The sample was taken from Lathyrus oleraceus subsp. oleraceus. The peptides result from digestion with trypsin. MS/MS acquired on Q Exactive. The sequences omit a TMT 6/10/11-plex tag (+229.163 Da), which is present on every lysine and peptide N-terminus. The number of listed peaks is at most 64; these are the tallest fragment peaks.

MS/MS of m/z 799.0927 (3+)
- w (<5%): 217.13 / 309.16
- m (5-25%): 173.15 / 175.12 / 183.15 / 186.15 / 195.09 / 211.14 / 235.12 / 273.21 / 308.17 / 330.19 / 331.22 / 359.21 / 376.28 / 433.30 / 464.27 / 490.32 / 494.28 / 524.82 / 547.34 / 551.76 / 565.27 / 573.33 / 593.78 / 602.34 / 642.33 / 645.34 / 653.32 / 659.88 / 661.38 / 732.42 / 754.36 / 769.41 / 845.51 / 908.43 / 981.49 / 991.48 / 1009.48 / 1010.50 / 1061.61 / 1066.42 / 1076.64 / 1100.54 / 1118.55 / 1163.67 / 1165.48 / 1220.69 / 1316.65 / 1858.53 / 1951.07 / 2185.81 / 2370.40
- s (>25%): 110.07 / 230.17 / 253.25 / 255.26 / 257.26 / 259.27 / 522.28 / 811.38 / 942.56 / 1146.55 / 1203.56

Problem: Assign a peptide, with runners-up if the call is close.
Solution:
* EYMTGPTHGIHPLANGGGK 99%

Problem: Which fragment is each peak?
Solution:
110.07: imm(H)
183.15: int PL-CO
195.09: int HG
211.14: int PL
230.17: tag ion
235.12: int HP
308.17: int HGI
331.22: a1
359.21: b1
376.28: y1
433.30: y2
490.32: y3
494.28: a2
522.28: b2
547.34: y4
653.32: b3
661.38: y5
732.42: y6
754.36: b4
811.38: b5
845.51: y7
908.43: b6
942.56: y8
981.49: a7
991.48: b7-H2O
1009.48: b7
1010.50: b18^2
1118.55: a8
1146.55: b8
1203.56: b9
1316.65: b10

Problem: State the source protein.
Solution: Oil body-associated protein 1A (KIW84_052913, A0A9D4WRN6, Pisum sativum), residues 196 to 214.

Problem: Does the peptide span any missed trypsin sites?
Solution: None present.

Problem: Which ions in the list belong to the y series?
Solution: y1, y2, y3, y4, y5, y6, y7 and y8.

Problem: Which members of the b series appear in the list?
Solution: b1, b2, b3, b4, b5, b6, b7, b8, b9, b10 and b18.